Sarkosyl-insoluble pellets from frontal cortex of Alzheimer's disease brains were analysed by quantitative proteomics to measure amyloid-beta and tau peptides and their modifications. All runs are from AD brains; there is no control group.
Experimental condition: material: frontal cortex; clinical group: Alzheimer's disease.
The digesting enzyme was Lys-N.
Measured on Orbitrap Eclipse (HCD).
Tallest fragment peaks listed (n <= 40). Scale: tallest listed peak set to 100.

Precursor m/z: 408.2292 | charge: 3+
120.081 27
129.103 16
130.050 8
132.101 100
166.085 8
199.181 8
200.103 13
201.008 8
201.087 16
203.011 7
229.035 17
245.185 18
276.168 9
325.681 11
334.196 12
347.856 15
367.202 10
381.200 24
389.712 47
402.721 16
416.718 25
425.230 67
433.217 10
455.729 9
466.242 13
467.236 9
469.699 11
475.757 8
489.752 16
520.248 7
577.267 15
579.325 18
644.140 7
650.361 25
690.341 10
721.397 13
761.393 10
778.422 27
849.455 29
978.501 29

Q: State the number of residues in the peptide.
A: 11 amino acid residues.

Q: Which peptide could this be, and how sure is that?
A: KEHALAQAELL - secure

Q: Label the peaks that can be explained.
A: 132.101 [y1]; 200.103 [internal-AQ]; 201.087 [internal-AE]; 245.185 [y2]; 325.681 [b6++]; 367.202 [a3]; 381.200 [b7-NH3++]; 389.712 [b7++]; 416.718 [b8-NH3++]; 425.230 [b8++]; 466.242 [b4]; 489.752 [b9++]; 579.325 [b5]; 650.361 [b6]; 761.393 [b7-NH3]; 778.422 [b7]; 849.455 [b8]; 978.501 [b9]

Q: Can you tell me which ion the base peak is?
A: It is y1 at m/z 132.101: the last residue (L), charge 1+.

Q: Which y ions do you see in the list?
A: y1 and y2.

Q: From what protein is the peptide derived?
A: Secretory carrier-associated membrane protein 1 (SCAMP1, O15126), residues 78 to 88.

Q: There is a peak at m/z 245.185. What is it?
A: At m/z 245.185 the ion is y2, which denotes the last 2 residues (LL), charge 1+.